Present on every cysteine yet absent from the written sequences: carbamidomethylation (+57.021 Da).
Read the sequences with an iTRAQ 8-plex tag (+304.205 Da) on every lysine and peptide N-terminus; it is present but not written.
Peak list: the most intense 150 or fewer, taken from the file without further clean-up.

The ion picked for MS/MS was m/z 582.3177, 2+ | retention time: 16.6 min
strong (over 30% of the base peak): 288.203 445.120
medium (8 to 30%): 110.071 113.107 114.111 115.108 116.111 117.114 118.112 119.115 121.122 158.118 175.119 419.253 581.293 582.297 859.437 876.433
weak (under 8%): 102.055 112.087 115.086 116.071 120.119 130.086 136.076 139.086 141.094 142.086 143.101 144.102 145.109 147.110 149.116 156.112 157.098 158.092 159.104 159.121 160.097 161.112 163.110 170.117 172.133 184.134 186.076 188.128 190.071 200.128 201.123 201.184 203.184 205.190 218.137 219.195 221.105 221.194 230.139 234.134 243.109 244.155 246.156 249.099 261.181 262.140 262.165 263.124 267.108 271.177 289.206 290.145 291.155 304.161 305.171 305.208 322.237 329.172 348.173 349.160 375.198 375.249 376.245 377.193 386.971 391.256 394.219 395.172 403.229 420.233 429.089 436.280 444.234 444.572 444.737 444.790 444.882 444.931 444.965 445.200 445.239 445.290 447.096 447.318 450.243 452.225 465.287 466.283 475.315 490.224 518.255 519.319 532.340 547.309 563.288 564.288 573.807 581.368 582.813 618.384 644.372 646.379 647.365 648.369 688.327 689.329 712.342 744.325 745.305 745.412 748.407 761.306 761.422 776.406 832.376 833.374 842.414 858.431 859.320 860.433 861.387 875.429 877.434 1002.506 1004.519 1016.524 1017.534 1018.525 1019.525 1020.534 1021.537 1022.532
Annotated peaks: 175.119 = y1, 288.203 = y2, 403.229 = y3, 518.255 = y4, 419.253 = b1, 547.309 = b2, 646.379 = b3, 761.422 = b4, 876.433 = b5, 158.092 = y1-NH3, 271.177 = y2-NH3, 858.431 = b5-H2O, 391.256 = a1, 519.319 = a2, 618.384 = a3, 573.807 = precursor-NH3^2, 112.087 = Imm-R-NH3, 305.208 = whole tag, 113.107 = reporter, 114.111 = reporter, 115.108 = reporter, 116.111 = reporter, 117.114 = reporter, 118.112 = reporter, 119.115 = reporter, 120.119 = reporter, 121.122 = reporter, 289.206 = y2 M+1, 877.434 = b5 M+1
Peptide: NQVDDIR
Estimated confidence: confident, 99%
Modifications: only the fixed ones | Calculated mass: 1162.6249 Da | Precursor neutral mass: 1162.621 Da | Order not shown by the fragments: none

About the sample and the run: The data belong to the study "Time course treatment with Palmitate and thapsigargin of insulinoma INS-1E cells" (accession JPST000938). The material is from Rattus rattus. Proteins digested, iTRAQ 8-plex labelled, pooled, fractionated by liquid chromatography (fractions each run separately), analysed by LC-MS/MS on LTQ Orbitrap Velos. Sample conditions: material: INS-1E insulinoma cells; strain: INS-1E. The protease here was trypsin. Precursors were fragmented using HCD; instrument: LTQ Orbitrap Velos.